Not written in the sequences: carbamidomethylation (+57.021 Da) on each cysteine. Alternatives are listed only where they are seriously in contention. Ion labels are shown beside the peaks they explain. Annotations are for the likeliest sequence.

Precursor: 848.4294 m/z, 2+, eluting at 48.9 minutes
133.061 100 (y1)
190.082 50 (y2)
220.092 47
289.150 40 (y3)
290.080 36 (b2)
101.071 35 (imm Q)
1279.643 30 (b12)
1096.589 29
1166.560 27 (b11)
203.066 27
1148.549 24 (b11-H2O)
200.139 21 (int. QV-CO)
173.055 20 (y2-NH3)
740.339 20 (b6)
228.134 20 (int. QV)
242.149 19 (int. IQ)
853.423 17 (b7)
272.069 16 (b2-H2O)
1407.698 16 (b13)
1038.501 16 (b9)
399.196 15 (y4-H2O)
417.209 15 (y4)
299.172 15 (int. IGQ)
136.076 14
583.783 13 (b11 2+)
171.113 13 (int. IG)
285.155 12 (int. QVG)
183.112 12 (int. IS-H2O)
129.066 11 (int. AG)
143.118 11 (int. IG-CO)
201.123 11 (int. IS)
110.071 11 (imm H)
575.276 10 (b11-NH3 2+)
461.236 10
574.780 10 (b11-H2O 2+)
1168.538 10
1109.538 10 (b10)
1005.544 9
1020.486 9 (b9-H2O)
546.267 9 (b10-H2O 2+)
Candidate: ECISIHIGQAGIQVGN
Estimated confidence: 0.99
Elemental formula: C71H118N22O24S
Theoretical neutral mass: 1694.8410 Da
Error: +1.9 ppm
Cleavages seen: 10 of 15
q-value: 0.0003
Measured neutral mass: 1694.844 Da
Termini: one end was not made by the enzyme
Stretches of unproven order: E1-C2, I3-H6, G8-Q9

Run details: Species sampled: Arabidopsis thaliana. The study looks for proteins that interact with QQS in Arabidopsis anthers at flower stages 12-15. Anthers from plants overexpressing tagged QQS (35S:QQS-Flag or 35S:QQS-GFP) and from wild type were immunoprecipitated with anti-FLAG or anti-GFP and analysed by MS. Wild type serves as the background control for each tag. Experimental condition: material: anthers; time: flower stage 12-15; genotype: wild type; extract: anti-FLAG immunoprecipitation. Peptides were generated by digestion with trypsin. Precursors were fragmented using HCD; instrument: LTQ.